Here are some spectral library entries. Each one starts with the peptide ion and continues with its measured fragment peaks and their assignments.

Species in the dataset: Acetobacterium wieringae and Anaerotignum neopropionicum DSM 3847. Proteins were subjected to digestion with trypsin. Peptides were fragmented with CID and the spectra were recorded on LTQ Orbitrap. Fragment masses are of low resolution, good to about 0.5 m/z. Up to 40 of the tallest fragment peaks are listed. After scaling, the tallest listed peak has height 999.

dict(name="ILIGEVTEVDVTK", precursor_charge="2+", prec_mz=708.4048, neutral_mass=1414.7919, peaks=[(227.13, 40, "b(2)"), (237.16, 60), (304.25, 56), (366.19, 51), (462.35, 86, "y(4)"), (512.20, 42), (526.01, 38), (561.35, 70, "y(5)"), (586.01, 366), (595.37, 216, "y(11)^2+"), (613.71, 999), (615.67, 62), (619.32, 190), (619.93, 255), (625.43, 68, "b(6)"), (636.51, 33), (690.30, 163, "y(6)"), (695.60, 49), (699.29, 42, "p-H2O^2+"), (728.45, 34), (744.77, 34), (752.18, 42), (765.71, 299), (766.60, 73), (791.49, 225, "y(7)"), (821.13, 38), (829.71, 123), (855.39, 45, "b(8)"), (877.95, 348), (878.71, 888), (890.39, 177, "y(8)"), (922.40, 47), (928.84, 461), (929.74, 87), (936.31, 34, "b(9)-H2O"), (954.38, 103, "b(9)"), (1019.48, 45, "y(9)"), (1076.48, 230, "y(10)"), (1168.45, 45, "b(11)"), (1189.58, 215, "y(11)")])
Confidence: confident

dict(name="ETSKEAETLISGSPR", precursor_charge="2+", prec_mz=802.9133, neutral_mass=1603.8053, peaks=[(272.06, 23, "y(2)"), (416.20, 54, "y(4)"), (503.32, 189, "y(5)"), (539.38, 30), (557.45, 72, "b(5)-H2O"), (616.46, 113, "y(6)"), (628.29, 35, "b(6)-H2O"), (635.35, 19), (644.60, 61, "y(12)^2+"), (688.15, 73, "y(13)^2+"), (702.28, 23), (729.46, 91, "y(7)"), (738.32, 48, "y(14)^2+"), (739.35, 34), (756.97, 21), (757.67, 18), (759.27, 27), (775.33, 42, "b(7)"), (776.04, 22), (785.03, 440), (793.13, 183), (793.86, 999, "p-H2O^2+"), (794.51, 127), (830.61, 178, "y(8)"), (831.43, 22, "y(8) M+1"), (944.62, 34), (945.47, 19), (959.61, 144, "y(9)"), (971.44, 23, "b(9)-H2O"), (989.55, 30, "b(9)"), (1030.54, 244, "y(10)"), (1031.63, 35, "y(10) M+1"), (1057.35, 24), (1066.41, 23), (1084.50, 56, "b(10)-H2O"), (1102.51, 59, "b(10)"), (1141.41, 27), (1159.60, 218, "y(11)"), (1160.61, 23, "y(11) M+1"), (1189.62, 27, "b(11)")])
Confidence: confident

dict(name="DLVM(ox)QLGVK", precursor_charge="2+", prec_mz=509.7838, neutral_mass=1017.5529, peaks=[(146.91, 105, "y(1)"), (172.94, 74), (201.11, 275, "a(2)"), (228.90, 257, "b(2)"), (260.09, 82), (303.25, 143, "y(3)"), (328.11, 65, "b(3)"), (355.23, 323), (363.70, 45), (373.22, 61), (382.97, 426), (384.18, 43), (395.77, 531, "y(7)^2+"), (416.35, 44, "y(4)"), (442.62, 53), (475.19, 46, "b(4)"), (491.50, 345), (498.37, 49), (500.17, 222), (500.85, 169, "p-H2O^2+"), (502.60, 96), (544.51, 135, "y(5)"), (599.56, 54), (606.74, 465), (617.33, 999), (618.45, 240), (627.22, 89), (662.95, 520), (663.59, 490), (691.44, 795, "y(6)"), (716.44, 159, "b(6)"), (740.18, 312), (787.41, 164), (788.32, 66), (790.40, 579, "y(7)"), (853.05, 614), (853.67, 51), (854.27, 264), (855.19, 47), (872.28, 200, "b(8)")])
Confidence: confident